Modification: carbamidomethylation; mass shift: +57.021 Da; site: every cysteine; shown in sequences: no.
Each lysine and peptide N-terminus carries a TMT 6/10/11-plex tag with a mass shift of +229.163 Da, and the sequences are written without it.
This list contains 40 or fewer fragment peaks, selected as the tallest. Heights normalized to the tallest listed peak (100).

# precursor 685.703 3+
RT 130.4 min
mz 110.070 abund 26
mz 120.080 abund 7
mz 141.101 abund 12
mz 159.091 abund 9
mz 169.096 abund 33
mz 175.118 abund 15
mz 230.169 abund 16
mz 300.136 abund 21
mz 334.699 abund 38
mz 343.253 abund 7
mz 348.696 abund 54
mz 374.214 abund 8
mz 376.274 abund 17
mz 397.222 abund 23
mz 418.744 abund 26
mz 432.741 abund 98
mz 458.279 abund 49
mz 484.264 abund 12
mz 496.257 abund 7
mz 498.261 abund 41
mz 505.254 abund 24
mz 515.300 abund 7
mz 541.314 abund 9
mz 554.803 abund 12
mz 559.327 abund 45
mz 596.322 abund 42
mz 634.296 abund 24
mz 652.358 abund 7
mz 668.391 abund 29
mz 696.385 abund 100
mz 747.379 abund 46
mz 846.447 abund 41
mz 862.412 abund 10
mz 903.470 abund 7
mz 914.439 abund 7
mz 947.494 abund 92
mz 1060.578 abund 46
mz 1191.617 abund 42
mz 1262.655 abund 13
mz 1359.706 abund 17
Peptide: LDTHPAMITVLEMGAAR
Probability: 99%
Could also be: none
Modified residues: only the fixed ones
Molecular formula: C86[13C]4H152N23[15N]O26S2
Bond coverage: 14 of 16
Stretches of unproven order: G14-A16
Fragment annotation: y1 = 175.118, y4 = 374.214, y5 = 505.254, y6 = 634.296, y7 = 747.379, y8 = 846.447, y9 = 947.494, y10 = 1060.578, y11 = 1191.617, y12 = 1262.655, y13 = 1359.706, b1 = 343.253, b2 = 458.279, b3 = 559.327, b4 = 696.385, b4 2+ = 348.696, b5 2+ = 397.222, b6 2+ = 432.741, b7 2+ = 498.261, b8 2+ = 554.803, b3-H2O = 541.314, a4 = 668.391, int(PA-CO) = 141.101, int(PA) = 169.096, int(PAM) = 300.136, imm(H) = 110.070, cleaved tag = 230.169

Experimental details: Organism: Felis catus. Enzymatic digestion was performed using trypsin. Instrument used: Orbitrap Fusion Lumos.